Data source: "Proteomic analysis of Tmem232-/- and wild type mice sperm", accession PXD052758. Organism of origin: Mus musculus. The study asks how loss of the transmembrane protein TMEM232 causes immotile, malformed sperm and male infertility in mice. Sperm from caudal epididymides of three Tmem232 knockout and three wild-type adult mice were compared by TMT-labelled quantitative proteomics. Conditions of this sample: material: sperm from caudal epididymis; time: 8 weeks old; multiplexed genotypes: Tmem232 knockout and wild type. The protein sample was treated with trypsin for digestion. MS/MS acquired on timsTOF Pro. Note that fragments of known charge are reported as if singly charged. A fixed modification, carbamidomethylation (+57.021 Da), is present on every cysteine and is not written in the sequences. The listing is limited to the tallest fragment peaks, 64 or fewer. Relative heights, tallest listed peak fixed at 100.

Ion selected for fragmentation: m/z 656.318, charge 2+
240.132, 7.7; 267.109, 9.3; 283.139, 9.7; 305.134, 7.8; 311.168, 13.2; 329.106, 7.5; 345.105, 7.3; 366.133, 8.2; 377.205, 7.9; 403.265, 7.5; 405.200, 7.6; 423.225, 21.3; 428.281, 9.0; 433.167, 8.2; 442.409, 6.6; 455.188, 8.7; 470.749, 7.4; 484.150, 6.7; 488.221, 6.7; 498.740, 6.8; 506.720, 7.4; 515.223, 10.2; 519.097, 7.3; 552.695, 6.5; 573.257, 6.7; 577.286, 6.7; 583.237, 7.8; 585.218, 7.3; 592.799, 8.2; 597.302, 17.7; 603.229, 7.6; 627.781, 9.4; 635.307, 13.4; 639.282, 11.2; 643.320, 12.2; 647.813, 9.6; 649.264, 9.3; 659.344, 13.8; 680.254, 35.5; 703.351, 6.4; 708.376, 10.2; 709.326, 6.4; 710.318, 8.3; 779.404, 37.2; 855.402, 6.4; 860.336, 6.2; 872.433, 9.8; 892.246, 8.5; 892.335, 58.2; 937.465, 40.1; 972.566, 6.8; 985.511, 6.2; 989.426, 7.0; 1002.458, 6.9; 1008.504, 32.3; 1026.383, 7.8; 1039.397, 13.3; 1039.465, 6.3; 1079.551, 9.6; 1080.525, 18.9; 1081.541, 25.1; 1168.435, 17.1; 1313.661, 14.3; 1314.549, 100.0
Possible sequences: {"TMAASAASMIETK": "90%"}
Modified residues: none; Chemical formula: C53H94N14O20S2; Calculated monoisotopic mass: 1310.6210 Da; Share of listed intensity explained: 18%; Bonds covered: 6 of 12; Measured neutral mass: 1310.621 Da; Residues the ladder does not order: T1-M2, S5-A6, S8-I10, E11-K13
Peaks accounted for: 377.205 (y3); 515.223 (b6-H2O); 647.813 (precursor-NH3^2+); 708.376 (y6); 779.404 (y7); 937.465 (y9); 1008.504 (y10); 1079.551 (y11)